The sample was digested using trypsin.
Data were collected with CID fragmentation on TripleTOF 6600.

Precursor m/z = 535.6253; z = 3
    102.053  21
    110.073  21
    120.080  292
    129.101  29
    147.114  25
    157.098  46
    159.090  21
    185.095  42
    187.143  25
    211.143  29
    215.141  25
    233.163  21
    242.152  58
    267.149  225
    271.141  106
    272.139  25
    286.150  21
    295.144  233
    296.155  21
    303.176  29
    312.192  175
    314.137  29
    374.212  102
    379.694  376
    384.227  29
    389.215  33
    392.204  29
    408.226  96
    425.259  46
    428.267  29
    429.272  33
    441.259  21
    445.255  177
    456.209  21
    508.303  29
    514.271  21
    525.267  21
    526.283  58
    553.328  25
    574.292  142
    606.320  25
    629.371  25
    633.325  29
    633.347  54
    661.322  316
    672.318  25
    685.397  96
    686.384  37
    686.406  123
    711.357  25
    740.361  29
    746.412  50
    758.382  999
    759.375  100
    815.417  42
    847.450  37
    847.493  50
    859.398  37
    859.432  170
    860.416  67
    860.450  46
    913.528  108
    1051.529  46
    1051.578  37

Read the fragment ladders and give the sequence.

The neutral mass of the precursor (m/z 535.6253, 3+) is 1603.854 Da.

y series | from C-terminus | start H2O + H+ (19.018):
y2 303.176: +284.158 = a gap, perhaps Q + R
y3 374.212: +71.036 = A
y4 445.255: +71.043 = A
y5 574.292: +129.037 = E
y6 661.322: +87.030 = S
y7 758.382: +97.060 = P
y8 859.432: +101.050 = T
Step from the final y ion to the whole peptide (MH+): 745.43 = unidentified residues

In the b series, reading runs from the N-terminus and begins at a proton (1.007):
b2 295.144: +294.137 = maybe F + F
b3 408.226: +113.082 = L/I
b5 633.347: +225.121 = a gap, perhaps P + Q
b6 746.412: +113.065 = L/I

Partial sequence: (294.137 Da)L(225.121 Da)LTPSEAA(284.158 Da). L = Leu or Ile.

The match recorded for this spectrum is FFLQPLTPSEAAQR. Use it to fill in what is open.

294.137 = FF (calculated 294.137)
225.121 = QP (calculated 225.111)
284.158 = QR (calculated 284.160)
Total: 1603.836 Da calculated, 1603.854 Da from the precursor.

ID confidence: 0.99
Peak labels: imm. F 120.080, int LT-CO 187.143, int PL 211.143, int LT 215.141, a2 267.149, int AAQ 271.141, y2-NH3 286.150, b2 295.144, y2 303.176, int PLT 312.192, int PSE 314.137, y3 374.212, y7++ 379.694, int FLQ 389.215, b3 408.226, y4 445.255, int PSEAA 456.209, y10-H2O++ 526.283, y5 574.292, b5 633.347, y6 661.322, y7-H2O 740.361, b6 746.412, y7 758.382, y8 859.432